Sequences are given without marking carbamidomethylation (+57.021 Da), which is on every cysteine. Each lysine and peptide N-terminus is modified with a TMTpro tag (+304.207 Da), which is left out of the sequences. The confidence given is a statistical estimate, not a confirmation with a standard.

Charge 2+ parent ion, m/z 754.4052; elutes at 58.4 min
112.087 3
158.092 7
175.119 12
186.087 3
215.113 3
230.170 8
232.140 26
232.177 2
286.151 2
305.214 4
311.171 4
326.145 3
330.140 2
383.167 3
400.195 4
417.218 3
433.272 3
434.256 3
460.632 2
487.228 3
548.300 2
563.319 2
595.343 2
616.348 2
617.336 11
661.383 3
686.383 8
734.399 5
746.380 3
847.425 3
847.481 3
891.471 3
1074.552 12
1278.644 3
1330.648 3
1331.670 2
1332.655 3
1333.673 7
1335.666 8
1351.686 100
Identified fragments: y1 +R = 175.119 | y4 +GGQ = 417.218 | y6 +LS = 617.336 | y7 +E = 746.380 | y8 +T = 847.425 | y10 +NL = 1074.552 | b1 +E = 434.256 | b2 +N = 548.300 | b3 +L = 661.383 | b5 +TE = 891.471 | y1-NH3 = 158.092 | y2-NH3 = 286.151 | y4-NH3 = 400.195 | y5-NH3 = 487.228 | SGGQ internal = 330.140 | immonium R-NH3 = 112.087 | whole tag = 305.214
Rank 1: ENLTELSGGQR 99%
Modified residues: only the fixed ones; Formula: C56[13C]7H107N17[15N]2O23; Matched intensity: 28%; Backbone bonds with an ion: 7 of 10; Protein: Structural maintenance of chromosomes protein 2 (Smc2, Q8CG48); Taxon: Mus musculus; Neutral mass: 1506.796 Da; Stretches of unproven order: L6-S7, G8-Q10

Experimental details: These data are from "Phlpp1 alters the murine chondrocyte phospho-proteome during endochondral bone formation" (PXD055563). The biological material was derived from Mus musculus. Sample details: material: chondrocytes; extract: total protein (unenriched); fraction: 06. Proteolytic enzyme: trypsin. Instrument: Orbitrap Fusion Lumos.